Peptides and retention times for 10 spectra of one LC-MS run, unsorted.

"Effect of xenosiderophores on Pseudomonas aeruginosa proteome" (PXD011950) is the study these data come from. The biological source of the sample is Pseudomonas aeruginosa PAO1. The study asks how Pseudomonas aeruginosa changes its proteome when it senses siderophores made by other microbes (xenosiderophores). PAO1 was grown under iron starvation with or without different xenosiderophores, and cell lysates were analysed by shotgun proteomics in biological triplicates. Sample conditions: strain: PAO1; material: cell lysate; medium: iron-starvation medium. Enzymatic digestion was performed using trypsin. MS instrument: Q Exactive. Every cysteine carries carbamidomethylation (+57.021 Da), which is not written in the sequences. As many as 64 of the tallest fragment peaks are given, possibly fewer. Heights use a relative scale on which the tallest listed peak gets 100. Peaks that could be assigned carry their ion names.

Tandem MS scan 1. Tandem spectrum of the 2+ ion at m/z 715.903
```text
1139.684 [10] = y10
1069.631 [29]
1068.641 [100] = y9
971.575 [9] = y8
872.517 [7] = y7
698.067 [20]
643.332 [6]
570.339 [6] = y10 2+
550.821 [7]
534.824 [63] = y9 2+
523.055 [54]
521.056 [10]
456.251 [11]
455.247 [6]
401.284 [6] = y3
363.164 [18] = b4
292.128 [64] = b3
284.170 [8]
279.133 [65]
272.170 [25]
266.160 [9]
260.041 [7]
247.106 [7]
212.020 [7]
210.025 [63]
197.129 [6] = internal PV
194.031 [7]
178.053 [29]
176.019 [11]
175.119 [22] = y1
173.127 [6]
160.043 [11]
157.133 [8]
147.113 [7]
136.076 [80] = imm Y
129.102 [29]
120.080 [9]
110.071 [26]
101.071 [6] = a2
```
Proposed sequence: GAYAPVDKLDLIR
Confidence: confident
Alternatives: none in contention
Recorded at 99.4 min

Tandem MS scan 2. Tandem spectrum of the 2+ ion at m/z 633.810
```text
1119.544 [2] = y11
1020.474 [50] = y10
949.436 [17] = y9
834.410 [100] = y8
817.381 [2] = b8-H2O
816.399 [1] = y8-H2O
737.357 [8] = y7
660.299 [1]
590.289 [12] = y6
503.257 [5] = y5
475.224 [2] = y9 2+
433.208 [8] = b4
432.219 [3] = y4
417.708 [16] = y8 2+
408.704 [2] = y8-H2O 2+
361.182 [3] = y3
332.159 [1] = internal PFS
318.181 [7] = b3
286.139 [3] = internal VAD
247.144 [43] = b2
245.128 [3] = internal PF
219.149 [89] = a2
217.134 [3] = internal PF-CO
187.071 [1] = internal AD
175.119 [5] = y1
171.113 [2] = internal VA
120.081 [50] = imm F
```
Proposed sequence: FVADPFSAAGER
Confidence: confident
Alternatives: none in contention
Recorded at 90.7 min

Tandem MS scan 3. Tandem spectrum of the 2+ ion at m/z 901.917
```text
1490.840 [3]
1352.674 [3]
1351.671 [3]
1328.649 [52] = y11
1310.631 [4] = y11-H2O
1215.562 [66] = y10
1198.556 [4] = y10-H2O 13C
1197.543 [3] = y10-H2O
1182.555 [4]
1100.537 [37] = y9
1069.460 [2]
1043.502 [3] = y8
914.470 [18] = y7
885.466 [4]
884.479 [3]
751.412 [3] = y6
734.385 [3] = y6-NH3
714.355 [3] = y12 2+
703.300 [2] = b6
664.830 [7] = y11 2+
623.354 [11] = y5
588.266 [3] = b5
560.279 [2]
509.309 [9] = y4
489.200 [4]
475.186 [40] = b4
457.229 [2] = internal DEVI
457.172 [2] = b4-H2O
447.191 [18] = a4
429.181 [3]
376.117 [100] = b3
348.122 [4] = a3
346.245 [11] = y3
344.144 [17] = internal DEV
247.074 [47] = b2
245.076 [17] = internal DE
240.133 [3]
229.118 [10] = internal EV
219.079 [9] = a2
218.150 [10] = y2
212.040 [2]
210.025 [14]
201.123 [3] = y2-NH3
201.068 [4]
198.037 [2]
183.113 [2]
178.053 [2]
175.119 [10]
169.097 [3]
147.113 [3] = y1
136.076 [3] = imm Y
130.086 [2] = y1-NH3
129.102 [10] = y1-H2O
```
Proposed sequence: MDEVIDGEYQNYKAK
Confidence: confident
Alternatives: none in contention
Recorded at 73.3 min

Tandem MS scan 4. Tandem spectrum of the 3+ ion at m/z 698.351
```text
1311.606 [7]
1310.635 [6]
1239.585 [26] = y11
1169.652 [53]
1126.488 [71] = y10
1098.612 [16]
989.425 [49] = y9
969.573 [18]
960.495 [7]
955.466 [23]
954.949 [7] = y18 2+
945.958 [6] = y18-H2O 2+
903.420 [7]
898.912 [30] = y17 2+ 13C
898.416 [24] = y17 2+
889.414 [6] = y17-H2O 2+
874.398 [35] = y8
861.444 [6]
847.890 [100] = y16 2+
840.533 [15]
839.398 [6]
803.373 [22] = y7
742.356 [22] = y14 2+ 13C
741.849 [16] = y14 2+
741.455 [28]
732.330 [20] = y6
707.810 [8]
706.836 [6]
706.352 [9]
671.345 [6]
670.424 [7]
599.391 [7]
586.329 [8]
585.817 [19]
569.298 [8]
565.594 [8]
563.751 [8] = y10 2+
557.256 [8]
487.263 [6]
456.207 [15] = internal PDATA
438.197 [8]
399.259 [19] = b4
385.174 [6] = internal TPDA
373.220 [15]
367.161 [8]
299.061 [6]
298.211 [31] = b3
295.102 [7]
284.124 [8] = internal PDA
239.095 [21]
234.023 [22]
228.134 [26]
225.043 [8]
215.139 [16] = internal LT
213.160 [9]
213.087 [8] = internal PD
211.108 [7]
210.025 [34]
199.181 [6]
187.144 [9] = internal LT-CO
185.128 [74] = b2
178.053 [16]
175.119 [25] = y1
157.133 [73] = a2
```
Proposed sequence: ALLTPDATAIHDAAGSYSYR
Confidence: confident
Alternatives: none in contention
Recorded at 101.7 min

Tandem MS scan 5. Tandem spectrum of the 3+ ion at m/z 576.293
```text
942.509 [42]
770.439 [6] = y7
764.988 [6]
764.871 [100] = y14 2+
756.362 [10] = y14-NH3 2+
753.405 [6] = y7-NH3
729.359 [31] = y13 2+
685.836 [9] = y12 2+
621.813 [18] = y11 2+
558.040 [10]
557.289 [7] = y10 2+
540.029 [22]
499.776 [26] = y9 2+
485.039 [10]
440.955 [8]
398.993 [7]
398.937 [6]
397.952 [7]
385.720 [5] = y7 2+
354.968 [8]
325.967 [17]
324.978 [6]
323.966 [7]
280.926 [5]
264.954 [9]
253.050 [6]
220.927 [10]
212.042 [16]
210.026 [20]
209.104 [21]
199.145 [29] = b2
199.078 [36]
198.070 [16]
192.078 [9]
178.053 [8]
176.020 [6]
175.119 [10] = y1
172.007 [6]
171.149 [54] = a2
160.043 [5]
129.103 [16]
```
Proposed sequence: VVASQEDVEPGVGRER
Confidence: confident
Alternatives: none in contention
Recorded at 53.0 min

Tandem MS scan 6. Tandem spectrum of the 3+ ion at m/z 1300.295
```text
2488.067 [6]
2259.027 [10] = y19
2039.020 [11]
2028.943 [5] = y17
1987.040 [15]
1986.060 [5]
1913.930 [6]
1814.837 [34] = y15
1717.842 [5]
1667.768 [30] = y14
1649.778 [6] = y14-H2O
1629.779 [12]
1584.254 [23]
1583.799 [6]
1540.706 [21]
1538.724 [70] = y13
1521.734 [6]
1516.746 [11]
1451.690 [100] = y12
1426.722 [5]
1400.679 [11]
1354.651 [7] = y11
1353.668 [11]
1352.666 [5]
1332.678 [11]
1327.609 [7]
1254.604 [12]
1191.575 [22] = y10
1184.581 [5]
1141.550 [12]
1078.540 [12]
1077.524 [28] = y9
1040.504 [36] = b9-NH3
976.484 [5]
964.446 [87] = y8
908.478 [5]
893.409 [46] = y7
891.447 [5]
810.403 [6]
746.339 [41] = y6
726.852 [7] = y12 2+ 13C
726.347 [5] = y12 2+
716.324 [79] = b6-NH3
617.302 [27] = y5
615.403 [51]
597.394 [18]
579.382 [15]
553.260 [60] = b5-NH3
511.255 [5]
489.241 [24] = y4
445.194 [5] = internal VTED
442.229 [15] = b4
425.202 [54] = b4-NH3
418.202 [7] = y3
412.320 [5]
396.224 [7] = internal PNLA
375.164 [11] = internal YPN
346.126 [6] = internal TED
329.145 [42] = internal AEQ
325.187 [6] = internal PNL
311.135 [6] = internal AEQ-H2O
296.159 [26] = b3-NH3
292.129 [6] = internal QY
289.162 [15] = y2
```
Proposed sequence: QIAEQYPNLANGIEVTEDVFESPYNIAFEQAENR
Confidence: probable
Alternatives: none in contention
Recorded at 131.3 min

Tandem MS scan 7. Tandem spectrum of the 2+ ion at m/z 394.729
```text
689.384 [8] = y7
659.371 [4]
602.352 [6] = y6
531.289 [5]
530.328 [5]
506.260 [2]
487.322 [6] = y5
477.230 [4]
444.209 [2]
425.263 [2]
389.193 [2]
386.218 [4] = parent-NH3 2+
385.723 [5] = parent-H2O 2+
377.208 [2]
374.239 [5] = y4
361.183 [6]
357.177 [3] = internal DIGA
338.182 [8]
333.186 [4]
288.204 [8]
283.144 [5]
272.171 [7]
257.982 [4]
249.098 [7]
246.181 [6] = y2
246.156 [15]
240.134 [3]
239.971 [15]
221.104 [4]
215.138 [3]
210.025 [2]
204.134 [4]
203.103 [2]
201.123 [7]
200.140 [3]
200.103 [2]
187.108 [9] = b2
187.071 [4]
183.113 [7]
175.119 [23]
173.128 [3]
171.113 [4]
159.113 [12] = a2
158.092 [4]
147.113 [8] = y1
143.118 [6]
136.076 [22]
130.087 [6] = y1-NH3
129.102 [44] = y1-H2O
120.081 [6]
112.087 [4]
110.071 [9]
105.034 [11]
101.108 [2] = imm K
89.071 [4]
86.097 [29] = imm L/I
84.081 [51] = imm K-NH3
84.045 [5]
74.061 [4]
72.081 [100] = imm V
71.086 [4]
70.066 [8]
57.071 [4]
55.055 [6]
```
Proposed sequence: VSDIGAVK
Confidence: confident
Alternatives: none in contention
Recorded at 36.5 min

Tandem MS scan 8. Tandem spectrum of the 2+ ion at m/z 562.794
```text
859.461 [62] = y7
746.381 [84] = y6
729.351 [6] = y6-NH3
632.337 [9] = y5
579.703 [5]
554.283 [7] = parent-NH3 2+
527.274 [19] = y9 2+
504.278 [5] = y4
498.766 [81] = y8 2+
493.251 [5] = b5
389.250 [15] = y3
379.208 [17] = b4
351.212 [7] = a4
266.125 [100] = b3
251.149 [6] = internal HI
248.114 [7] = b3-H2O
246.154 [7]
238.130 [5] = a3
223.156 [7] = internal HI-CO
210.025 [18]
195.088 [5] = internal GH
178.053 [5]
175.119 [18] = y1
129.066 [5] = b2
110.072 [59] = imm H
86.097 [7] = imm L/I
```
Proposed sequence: AGHINQDLTR
Confidence: confident
Alternatives: none in contention
Recorded at 39.8 min

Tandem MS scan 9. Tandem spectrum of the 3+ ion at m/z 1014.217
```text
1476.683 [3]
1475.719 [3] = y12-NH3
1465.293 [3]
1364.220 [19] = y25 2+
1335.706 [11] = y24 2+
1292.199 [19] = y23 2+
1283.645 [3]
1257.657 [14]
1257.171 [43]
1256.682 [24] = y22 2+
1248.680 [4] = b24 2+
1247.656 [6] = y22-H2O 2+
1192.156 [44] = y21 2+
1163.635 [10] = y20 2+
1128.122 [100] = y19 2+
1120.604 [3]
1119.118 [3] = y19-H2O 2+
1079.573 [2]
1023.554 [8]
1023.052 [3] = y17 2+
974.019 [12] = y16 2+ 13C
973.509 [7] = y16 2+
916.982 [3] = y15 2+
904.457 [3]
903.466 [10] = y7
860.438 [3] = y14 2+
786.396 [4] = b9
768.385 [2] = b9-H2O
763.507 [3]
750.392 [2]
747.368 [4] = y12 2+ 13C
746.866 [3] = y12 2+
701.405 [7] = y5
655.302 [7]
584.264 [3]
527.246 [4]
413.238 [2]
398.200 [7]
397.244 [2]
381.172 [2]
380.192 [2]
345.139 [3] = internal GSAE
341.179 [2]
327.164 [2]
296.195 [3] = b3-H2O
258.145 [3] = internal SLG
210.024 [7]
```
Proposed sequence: ISLGSAEGAPLVLLNLPYTLDSDREIQR
Confidence: confident
Alternatives: none in contention
Recorded at 129.2 min

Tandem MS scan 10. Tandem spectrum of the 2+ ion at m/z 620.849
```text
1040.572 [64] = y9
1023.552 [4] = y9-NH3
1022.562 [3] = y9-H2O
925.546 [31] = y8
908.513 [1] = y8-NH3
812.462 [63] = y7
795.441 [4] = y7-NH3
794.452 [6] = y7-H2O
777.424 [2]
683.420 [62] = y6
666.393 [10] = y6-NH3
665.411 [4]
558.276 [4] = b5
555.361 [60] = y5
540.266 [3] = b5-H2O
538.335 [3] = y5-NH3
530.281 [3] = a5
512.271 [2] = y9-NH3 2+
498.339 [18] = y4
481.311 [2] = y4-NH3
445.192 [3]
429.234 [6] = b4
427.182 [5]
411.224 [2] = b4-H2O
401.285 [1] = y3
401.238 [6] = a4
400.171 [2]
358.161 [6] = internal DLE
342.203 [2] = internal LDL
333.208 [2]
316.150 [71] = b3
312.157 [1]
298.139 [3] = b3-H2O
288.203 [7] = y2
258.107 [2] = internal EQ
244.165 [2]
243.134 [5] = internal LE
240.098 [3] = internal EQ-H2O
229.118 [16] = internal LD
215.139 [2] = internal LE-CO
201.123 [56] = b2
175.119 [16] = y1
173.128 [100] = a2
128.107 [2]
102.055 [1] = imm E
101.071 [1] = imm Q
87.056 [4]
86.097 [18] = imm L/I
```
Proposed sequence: SLDLEQGPLLR
Confidence: confident
Alternatives: none in contention
Recorded at 98.8 min